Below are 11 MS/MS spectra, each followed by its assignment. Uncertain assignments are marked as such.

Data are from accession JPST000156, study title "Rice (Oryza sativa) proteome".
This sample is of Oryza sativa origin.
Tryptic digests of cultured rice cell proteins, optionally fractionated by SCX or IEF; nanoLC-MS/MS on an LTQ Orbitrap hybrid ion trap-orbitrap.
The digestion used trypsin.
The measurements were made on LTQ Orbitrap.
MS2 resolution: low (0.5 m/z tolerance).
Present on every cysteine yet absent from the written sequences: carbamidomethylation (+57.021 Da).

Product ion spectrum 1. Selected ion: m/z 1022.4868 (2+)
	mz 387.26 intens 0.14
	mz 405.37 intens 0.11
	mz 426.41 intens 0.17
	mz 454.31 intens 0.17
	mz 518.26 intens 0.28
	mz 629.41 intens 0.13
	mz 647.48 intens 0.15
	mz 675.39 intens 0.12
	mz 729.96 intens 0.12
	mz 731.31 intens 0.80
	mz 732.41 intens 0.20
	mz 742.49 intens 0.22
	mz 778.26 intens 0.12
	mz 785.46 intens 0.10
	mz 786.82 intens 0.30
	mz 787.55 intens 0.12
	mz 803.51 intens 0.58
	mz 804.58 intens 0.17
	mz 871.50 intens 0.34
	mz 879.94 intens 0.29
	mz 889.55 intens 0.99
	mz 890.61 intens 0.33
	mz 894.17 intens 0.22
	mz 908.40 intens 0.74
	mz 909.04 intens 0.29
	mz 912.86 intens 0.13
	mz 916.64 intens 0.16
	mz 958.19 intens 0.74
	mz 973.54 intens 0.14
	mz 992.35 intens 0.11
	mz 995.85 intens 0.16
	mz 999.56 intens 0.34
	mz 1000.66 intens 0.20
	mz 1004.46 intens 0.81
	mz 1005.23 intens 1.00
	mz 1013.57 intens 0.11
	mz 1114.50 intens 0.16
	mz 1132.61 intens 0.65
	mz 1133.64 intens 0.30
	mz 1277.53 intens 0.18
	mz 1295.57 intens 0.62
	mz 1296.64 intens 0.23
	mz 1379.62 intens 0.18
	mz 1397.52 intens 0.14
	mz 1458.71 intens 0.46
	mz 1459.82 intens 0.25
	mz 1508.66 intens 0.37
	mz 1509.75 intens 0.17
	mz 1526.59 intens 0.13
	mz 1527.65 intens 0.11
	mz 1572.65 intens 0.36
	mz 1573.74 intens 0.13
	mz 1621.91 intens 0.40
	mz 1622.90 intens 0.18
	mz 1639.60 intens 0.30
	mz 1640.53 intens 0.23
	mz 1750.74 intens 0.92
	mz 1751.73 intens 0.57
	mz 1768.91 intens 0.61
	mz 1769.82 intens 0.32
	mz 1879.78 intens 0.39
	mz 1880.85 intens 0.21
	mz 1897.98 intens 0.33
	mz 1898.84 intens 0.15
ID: EVGWNYYDTIRELEEK, very high
Matched intensity: 65%; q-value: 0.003
Ion assignments: 387.26 y3-18, 405.37 y3, 454.31 b4-18, 518.26 y4, 629.41 y5-18, 647.48 y5, 729.96 y11^2+, 731.31 b6-18, 785.46 y6-18, 786.82 y12^2+, 803.51 y6, 804.58 y6 13C, 879.94 y13^2+, 908.40 y14^2+, 916.64 y7, 958.19 y15^2+, 1013.57 precursor-18^2+, 1114.50 y9-18, 1132.61 y9, 1133.64 y9 13C, 1295.57 y10, 1296.64 y10 13C, 1379.62 b11-18, 1397.52 b11, 1458.71 y11, 1459.82 y11 13C, 1508.66 b12-18, 1526.59 b12, 1527.65 b12 13C, 1572.65 y12, 1573.74 y12 13C, 1639.60 b13, 1640.53 b13 13C, 1750.74 b14-18, 1751.73 b14-18 13C, 1768.91 b14, 1769.82 b14 13C, 1879.78 b15-18, 1897.98 b15, 1898.84 b15 13C

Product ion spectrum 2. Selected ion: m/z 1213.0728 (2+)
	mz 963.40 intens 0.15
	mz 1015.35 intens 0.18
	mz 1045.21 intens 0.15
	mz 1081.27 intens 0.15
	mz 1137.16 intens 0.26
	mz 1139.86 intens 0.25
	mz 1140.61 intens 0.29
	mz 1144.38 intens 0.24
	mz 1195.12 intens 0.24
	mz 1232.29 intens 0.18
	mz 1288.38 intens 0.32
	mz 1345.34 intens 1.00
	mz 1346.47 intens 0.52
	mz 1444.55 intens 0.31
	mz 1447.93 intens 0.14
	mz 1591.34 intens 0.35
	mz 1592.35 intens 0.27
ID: CMALSTAVFVGGSEPWEDELVK, high
Matched intensity: 72%; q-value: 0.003
Ion assignments: 963.40 b9-18, 1015.35 y8, 1137.16 b11, 1144.38 y9, 1288.38 y11, 1345.34 y12, 1346.47 y12 13C, 1444.55 y13, 1591.34 y14, 1592.35 y14 13C

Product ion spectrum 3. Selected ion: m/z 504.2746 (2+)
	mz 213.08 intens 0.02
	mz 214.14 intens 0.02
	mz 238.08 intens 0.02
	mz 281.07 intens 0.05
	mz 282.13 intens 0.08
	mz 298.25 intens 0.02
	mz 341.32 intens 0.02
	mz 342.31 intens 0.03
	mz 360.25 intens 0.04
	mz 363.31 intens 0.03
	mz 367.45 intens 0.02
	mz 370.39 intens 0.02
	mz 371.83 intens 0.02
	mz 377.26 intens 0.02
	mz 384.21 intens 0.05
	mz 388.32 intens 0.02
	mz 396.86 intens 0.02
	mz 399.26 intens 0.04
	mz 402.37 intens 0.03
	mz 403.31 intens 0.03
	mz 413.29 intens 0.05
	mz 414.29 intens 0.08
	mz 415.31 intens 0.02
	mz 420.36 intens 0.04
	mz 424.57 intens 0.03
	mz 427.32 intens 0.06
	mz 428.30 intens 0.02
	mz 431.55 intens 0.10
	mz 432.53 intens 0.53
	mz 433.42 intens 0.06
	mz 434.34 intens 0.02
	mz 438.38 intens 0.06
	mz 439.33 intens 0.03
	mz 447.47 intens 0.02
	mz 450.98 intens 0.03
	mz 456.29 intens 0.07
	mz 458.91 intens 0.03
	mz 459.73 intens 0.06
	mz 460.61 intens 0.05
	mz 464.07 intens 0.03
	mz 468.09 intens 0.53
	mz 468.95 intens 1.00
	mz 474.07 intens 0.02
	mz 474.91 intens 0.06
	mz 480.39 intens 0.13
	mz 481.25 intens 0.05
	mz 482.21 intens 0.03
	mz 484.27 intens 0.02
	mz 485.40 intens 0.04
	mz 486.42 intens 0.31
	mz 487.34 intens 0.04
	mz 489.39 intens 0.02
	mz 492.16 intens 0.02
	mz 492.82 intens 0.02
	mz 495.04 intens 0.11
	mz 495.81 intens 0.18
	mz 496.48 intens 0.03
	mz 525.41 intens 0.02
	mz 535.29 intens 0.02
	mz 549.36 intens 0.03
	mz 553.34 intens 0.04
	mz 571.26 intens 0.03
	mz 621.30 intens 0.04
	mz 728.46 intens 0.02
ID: none found

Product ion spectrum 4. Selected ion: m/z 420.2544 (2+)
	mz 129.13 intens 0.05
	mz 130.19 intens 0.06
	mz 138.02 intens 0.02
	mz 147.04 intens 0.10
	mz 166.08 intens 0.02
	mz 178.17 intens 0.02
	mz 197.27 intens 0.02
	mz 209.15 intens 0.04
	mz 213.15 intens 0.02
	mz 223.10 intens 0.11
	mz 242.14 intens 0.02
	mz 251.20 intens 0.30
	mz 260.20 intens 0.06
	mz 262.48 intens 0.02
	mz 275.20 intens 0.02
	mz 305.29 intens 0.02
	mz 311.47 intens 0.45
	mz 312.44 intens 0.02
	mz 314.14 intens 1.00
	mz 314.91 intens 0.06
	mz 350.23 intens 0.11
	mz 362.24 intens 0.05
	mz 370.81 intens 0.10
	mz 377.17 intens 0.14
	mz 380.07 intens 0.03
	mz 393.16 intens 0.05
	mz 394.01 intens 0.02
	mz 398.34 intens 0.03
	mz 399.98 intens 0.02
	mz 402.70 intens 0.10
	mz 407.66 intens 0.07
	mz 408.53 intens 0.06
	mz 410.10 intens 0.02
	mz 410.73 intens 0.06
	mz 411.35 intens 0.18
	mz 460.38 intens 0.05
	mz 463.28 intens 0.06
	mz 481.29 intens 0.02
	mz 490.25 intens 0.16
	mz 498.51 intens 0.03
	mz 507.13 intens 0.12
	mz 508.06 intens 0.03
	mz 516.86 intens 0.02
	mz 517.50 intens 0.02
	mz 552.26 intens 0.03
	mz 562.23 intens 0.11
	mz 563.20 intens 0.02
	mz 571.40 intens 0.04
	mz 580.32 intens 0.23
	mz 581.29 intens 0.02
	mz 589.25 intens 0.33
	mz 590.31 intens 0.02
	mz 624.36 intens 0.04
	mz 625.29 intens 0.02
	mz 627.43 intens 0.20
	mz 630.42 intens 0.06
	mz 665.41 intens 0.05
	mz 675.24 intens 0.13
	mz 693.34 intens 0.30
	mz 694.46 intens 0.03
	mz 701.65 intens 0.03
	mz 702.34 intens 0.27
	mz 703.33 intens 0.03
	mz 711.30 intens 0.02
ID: HLETVIK, high
Matched intensity: 42%; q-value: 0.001
Ion assignments: 129.13 y1-18, 147.04 y1, 223.10 a2, 251.20 b2, 260.20 y2, 362.24 b3-18, 380.07 b3, 411.35 precursor-18^2+, 460.38 y4, 463.28 b4-18, 481.29 b4, 562.23 b5-18, 563.20 b5-18 13C, 580.32 b5, 581.29 b5 13C, 589.25 y5, 590.31 y5 13C, 675.24 b6-18, 693.34 b6, 694.46 b6 13C, 702.34 y6, 703.33 y6 13C

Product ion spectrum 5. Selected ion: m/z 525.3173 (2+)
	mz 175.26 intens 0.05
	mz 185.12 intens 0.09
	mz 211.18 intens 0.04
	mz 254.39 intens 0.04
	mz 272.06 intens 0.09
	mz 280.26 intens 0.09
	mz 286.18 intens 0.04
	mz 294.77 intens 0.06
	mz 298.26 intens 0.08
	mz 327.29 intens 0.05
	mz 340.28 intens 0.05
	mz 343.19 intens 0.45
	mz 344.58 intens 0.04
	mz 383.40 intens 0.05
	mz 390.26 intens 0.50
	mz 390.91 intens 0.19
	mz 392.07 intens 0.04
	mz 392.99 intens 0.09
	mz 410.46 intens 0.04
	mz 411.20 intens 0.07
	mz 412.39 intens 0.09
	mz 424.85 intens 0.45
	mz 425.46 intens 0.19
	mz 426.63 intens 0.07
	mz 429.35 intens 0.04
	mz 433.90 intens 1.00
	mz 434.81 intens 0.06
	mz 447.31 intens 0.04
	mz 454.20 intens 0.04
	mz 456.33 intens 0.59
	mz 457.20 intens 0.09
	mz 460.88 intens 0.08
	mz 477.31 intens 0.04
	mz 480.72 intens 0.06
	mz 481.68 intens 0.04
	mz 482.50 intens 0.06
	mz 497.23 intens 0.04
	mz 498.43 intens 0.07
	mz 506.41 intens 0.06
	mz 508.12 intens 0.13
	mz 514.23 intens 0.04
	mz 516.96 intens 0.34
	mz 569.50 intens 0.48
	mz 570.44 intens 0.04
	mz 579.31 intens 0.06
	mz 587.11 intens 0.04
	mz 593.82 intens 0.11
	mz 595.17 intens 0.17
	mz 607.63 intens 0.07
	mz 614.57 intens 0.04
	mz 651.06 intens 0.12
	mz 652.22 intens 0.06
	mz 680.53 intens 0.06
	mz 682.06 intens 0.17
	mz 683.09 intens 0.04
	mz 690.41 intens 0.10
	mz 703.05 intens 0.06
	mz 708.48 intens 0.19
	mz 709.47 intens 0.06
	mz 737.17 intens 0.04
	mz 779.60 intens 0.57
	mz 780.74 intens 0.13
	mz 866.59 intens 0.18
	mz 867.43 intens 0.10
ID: no reliable match

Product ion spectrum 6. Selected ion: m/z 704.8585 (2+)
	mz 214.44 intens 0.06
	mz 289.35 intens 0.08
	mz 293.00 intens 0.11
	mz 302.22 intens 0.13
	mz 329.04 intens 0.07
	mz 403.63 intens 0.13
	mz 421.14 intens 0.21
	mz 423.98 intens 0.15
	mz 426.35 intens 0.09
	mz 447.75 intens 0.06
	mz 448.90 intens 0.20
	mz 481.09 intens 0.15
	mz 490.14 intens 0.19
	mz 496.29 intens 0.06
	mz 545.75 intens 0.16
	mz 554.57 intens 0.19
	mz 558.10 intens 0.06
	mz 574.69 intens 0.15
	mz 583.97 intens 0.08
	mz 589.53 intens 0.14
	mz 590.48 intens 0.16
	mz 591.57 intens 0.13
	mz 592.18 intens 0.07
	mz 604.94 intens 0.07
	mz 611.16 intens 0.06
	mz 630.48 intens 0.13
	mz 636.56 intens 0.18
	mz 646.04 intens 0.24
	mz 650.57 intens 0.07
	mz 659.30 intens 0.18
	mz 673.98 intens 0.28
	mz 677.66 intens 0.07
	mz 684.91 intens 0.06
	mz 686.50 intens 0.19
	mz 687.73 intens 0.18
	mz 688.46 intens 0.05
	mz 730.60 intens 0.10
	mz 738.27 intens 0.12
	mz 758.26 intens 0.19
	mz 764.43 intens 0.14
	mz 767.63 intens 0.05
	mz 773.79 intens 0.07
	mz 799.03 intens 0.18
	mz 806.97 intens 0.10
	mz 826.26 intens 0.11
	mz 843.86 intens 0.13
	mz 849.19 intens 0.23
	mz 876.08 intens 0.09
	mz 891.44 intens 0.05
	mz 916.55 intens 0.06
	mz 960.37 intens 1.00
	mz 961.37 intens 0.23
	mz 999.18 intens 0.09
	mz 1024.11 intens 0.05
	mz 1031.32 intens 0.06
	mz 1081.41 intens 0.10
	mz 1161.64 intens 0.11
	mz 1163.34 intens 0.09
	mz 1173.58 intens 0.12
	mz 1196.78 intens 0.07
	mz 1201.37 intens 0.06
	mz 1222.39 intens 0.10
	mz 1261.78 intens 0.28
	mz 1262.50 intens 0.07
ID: GEDFPVQNYIVK, high
Matched intensity: 24%; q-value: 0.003
Ion assignments: 421.14 a4, 448.90 b4, 764.43 y6, 960.37 y8, 961.37 y8 13C, 1163.34 b10, 1222.39 y10, 1262.50 b11

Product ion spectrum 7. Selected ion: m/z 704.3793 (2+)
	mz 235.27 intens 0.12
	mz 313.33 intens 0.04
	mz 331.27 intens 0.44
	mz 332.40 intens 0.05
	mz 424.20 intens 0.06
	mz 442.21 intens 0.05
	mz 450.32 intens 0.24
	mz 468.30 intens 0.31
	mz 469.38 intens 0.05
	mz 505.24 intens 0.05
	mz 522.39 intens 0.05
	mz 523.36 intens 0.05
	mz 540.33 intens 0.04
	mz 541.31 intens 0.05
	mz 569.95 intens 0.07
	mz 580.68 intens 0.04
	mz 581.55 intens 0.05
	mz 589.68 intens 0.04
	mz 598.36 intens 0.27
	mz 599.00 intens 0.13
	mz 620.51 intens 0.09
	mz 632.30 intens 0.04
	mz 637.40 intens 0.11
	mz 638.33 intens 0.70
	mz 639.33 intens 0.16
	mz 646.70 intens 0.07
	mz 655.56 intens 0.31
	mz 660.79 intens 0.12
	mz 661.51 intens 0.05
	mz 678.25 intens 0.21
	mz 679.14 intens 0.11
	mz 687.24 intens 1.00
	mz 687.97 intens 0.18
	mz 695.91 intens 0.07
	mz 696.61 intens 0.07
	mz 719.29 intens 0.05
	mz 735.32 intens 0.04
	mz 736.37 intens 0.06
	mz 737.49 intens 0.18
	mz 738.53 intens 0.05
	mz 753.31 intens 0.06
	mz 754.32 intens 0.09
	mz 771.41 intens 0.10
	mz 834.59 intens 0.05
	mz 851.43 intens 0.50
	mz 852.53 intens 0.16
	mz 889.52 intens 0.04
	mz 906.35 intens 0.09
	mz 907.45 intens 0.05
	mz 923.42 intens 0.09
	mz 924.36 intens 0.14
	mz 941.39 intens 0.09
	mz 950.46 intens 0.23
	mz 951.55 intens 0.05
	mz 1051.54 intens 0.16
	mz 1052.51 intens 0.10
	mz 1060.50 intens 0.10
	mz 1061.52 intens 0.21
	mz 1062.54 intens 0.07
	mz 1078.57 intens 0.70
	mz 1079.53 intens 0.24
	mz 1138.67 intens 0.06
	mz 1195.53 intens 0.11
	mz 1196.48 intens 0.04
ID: no confident match

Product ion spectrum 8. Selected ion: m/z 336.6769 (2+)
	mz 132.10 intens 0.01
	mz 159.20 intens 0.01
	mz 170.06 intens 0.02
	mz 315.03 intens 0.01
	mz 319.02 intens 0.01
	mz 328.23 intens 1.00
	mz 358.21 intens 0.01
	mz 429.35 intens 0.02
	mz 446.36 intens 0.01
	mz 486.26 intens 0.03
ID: no confident match

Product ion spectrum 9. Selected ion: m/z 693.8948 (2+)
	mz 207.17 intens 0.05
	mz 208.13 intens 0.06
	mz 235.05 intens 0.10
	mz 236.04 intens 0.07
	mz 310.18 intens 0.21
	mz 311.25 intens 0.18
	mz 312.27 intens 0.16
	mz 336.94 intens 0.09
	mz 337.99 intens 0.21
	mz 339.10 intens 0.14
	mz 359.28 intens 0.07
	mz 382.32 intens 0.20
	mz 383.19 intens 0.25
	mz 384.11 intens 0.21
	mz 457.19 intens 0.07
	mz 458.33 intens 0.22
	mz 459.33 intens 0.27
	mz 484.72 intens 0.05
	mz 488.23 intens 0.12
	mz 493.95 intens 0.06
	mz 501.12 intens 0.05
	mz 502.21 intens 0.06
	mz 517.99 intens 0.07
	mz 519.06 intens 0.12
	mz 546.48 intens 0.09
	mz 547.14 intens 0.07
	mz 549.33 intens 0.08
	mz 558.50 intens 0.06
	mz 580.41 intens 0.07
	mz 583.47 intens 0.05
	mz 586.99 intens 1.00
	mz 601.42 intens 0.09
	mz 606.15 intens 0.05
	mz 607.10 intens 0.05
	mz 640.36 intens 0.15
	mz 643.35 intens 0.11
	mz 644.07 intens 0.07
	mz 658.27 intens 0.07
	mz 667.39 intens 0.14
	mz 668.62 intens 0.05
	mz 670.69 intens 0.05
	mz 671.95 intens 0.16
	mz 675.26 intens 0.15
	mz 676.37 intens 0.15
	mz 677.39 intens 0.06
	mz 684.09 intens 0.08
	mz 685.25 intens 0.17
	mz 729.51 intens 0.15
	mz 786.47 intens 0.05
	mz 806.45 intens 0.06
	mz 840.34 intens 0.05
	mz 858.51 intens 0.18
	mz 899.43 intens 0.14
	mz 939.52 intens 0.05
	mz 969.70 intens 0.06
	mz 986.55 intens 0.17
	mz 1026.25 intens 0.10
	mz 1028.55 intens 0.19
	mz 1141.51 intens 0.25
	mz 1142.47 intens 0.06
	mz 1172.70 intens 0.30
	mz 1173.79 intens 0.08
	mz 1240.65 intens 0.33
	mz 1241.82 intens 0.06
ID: TLGEQEKIELVK, very high
Matched intensity: 49%; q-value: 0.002
Ion assignments: 359.28 y3, 383.19 b4-18, 484.72 y8-18^2+, 488.23 y4, 493.95 y8^2+, 549.33 y9-18^2+, 558.50 y9^2+, 583.47 y5-18, 586.99 y10^2+, 601.42 y5, 640.36 b6-18, 643.35 y11^2+, 658.27 b6, 729.51 y6, 786.47 b7, 858.51 y7, 899.43 b8, 986.55 y8, 1028.55 b9, 1141.51 b10, 1142.47 b10 13C, 1172.70 y10, 1173.79 y10 13C, 1240.65 b11, 1241.82 b11 13C

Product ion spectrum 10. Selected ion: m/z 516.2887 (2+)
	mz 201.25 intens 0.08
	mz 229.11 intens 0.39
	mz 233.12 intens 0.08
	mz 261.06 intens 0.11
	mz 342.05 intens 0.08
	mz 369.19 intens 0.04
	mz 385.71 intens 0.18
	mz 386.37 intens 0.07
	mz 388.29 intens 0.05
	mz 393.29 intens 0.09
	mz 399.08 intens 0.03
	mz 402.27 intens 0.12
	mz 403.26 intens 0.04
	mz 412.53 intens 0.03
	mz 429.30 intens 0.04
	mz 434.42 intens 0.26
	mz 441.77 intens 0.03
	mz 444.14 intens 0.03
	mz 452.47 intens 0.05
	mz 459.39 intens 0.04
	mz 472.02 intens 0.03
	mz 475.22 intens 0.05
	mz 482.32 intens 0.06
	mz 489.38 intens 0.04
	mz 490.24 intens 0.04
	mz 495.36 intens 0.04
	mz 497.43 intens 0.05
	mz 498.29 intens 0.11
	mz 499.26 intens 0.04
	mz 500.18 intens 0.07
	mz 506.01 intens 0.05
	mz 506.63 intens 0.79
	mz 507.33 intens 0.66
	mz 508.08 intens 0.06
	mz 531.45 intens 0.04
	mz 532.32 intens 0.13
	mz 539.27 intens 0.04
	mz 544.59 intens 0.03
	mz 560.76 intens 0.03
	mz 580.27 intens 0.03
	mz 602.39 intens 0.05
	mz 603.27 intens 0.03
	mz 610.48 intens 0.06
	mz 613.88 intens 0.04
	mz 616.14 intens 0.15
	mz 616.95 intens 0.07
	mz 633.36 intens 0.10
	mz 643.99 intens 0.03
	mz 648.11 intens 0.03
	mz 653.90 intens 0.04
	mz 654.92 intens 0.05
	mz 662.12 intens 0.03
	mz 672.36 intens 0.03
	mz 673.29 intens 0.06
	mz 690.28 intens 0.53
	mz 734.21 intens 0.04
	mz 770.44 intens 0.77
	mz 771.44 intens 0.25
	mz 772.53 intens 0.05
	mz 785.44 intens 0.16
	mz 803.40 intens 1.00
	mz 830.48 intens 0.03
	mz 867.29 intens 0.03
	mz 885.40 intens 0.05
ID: VEIGTGSQLK, very high
Matched intensity: 45%; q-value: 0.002
Ion assignments: 229.11 b2, 388.29 y3, 393.29 y8-18^2+, 399.08 b4, 402.27 y8^2+, 475.22 y4, 500.18 b5, 507.33 precursor-18^2+, 532.32 y5, 539.27 b6-18, 633.36 y6, 672.36 y7-18, 673.29 y7-17, 690.28 y7, 785.44 y8-18, 803.40 y8, 885.40 b9

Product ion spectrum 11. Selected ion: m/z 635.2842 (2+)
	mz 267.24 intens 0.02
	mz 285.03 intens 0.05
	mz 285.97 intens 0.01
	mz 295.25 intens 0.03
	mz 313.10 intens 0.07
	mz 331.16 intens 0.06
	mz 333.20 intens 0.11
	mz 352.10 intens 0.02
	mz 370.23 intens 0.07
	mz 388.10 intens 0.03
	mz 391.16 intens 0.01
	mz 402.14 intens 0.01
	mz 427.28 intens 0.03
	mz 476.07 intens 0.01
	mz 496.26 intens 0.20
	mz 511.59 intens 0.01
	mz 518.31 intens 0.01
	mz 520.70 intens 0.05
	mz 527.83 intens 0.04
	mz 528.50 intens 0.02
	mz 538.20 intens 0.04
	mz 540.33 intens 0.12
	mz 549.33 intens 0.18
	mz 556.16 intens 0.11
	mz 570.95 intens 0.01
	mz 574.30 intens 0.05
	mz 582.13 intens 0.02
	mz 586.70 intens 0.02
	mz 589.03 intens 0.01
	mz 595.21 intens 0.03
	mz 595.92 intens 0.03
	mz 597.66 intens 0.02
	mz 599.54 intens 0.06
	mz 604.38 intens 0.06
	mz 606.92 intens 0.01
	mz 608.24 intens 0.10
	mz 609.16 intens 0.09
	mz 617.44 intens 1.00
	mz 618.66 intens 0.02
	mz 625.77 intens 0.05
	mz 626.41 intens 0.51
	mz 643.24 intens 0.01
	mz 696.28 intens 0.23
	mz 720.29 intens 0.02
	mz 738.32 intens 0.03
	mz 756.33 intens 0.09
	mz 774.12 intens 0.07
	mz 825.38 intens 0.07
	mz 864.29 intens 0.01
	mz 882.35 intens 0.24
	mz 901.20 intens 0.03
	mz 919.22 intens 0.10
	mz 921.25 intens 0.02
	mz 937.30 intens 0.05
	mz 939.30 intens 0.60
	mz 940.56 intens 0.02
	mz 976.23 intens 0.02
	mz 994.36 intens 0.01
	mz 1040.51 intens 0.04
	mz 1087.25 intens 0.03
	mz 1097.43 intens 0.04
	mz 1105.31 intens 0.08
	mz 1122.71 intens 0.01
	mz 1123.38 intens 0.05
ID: NICEGAEAMFK, moderate
Ion assignments: 313.10 y5^2+, 370.23 b3-18, 388.10 b3, 496.26 y4, 556.16 b5-18, 574.30 b5, 608.24 y5-17, 626.41 precursor-18^2+, 696.28 y6, 756.33 b7-18, 774.12 b7, 882.35 y8, 1105.31 b10-18, 1123.38 b10